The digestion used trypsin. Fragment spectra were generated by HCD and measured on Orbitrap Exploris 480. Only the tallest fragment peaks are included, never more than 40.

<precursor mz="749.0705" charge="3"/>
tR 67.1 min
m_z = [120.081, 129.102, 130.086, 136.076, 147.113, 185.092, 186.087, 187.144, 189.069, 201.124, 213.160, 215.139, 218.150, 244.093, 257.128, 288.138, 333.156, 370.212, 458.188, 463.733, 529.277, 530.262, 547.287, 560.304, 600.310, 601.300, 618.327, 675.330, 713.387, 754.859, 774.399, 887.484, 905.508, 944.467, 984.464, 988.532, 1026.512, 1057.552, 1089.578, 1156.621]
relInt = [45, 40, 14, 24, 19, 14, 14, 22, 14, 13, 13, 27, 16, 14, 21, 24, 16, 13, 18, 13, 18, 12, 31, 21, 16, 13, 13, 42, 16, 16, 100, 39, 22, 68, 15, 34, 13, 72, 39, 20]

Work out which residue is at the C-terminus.
Residue: lysine (K).

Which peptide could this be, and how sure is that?
KELDNLSSGIVTTIVDNEVAK
Match probability: 99%

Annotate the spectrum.
129.102 y1-H2O | 130.086 y1-NH3 | 147.113 y1 | 187.144 int TI-CO | 201.124 y2-NH3 | 213.160 int IV | 215.139 int TI | 218.150 y2 | 244.093 int NE | 458.188 int VDNE | 463.733 b9-H2O^2+ | 529.277 b10^2+ | 560.304 y5 | 675.330 y6 | 713.387 b6 | 774.399 y7 | 887.484 y8 | 944.467 b9 | 988.532 y9 | 1057.552 b10 | 1089.578 y10 | 1156.621 b11

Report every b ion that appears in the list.
b6, b9, b10 and b11.